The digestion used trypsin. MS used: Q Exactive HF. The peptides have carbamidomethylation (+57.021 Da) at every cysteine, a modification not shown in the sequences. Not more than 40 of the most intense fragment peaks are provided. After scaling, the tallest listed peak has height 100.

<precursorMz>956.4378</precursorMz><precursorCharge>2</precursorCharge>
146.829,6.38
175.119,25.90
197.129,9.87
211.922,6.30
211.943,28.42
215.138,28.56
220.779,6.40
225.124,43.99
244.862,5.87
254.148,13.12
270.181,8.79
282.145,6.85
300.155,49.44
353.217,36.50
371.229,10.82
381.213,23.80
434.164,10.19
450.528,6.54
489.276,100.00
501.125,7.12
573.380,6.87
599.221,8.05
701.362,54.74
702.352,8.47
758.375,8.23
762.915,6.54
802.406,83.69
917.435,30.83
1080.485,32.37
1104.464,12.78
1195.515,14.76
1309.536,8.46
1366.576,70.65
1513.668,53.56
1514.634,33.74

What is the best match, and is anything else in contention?
* ELGVFGNDYDTPDGTGVR - 99%

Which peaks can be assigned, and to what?
mz,ion
175.119,y1
489.276,y5
701.362,y7
802.406,y8
917.435,y9
1080.485,y10
1195.515,y11
1366.576,y13
1513.668,y14
300.155,b3
225.124,b2-H2O
282.145,b3-H2O
381.213,b4-H2O
215.138,a2
270.181,internal LGV
434.164,internal FGND

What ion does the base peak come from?
The ion y5 gives the peak at m/z 489.276; it corresponds to the last 5 residues (GTGVR), charge 1+.

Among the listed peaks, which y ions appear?
y1, y5, y7, y8, y9, y10, y11, y13 and y14.

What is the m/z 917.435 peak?
That's y9 at m/z 917.435, in other words the last 9 residues (DTPDGTGVR), charge 1+.

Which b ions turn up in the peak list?
b3.